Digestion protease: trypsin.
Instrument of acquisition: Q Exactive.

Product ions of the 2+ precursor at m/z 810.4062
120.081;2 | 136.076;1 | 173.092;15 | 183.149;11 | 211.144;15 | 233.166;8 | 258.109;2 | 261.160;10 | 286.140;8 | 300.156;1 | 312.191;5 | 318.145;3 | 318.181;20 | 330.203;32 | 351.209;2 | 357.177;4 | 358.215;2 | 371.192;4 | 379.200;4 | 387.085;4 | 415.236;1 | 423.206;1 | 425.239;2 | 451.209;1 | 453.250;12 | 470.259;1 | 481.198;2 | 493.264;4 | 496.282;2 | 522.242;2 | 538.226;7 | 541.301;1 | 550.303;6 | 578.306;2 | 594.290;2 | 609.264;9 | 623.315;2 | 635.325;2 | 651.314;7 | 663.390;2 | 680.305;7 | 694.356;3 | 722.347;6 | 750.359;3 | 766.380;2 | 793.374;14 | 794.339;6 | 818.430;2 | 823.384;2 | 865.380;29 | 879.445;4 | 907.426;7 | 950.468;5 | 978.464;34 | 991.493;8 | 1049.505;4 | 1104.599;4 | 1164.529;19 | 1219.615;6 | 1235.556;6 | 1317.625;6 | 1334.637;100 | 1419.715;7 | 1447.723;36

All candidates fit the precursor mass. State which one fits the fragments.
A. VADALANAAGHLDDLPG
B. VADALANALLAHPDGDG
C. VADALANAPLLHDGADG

Best fit: A
Per candidate, the matched b and y ions number 12 for A, 4 for B and 4 for C.

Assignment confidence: firm
What each peak is: y2 at 173.09; y7 at 766.38; y8 at 823.38; b3 at 286.14; b4 at 357.18; b5 at 470.26; b6 at 541.30; b11 at 991.49; b12 at 1104.60; b13 at 1219.62; b14 at 1334.64; b15 at 1447.72; y13-H2O(2+) at 623.32; b14-NH3 at 1317.63; internal-ADA at 258.11; internal-DAL at 300.16; internal-ADAL at 371.19